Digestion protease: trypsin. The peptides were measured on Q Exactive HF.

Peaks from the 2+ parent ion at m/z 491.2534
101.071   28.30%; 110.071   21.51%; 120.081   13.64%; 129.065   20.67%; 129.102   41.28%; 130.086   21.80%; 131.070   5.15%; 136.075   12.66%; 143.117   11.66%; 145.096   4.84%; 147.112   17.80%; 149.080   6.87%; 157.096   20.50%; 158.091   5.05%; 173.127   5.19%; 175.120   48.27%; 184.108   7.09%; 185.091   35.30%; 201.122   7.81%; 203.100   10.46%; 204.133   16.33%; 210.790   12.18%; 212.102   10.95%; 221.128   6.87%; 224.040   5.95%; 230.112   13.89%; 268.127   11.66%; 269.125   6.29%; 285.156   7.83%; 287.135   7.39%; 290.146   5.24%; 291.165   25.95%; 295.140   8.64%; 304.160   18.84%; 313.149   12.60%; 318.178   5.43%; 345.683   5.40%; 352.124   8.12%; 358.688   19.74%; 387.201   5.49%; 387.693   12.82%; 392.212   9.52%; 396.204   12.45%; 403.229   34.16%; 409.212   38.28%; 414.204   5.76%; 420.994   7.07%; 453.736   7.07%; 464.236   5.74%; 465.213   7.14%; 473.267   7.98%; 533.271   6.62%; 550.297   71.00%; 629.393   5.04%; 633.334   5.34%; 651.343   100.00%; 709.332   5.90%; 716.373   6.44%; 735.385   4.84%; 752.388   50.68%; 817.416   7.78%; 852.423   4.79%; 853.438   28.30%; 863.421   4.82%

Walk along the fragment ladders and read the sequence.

Precursor (2+) at m/z 491.2534: neutral mass 980.492 Da.

The y series is read from the C-terminus and starts from water plus a proton (19.018):
y1 175.120: +156.102 = R
y2 304.160: +129.040 = E
y3 403.229: +99.069 = V
y4 550.297: +147.068 = F
y5 651.343: +101.046 = T
y6 752.388: +101.045 = T
y7 853.438: +101.050 = T
From: last y ion; to: whole peptide (MH+); difference: 128.06 = a gap, perhaps Q, or A + G

The b-ion series, read from the N-terminus, with a start of 1.007 (one proton):
b 129.065: +128.058 = a gap, perhaps Q, or A + G
b 230.112: +101.047 = T

Result: [128.058]TTTFVER, incomplete where a mass is shown.

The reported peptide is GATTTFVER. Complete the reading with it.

GA weighs 128.059, for the gap of 128.058.
Calculated mass 980.493 Da; observed 980.492 Da.

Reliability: 99%
Assigned peaks: a2 = 101.071, imm. F = 120.081, b2 = 129.065, y1-NH3 = 158.091, y1 = 175.120, int(TT-H2O) = 185.091, int(TT) = 203.100, b3-H2O = 212.102, b3 = 230.112, y2-NH3 = 287.135, y2 = 304.160, b4-H2O = 313.149, y3 = 403.229, y8-H2O^2 = 453.736, y4-NH3 = 533.271, y4 = 550.297, y5-H2O = 633.334, y5 = 651.343, y6 = 752.388, y7 = 853.438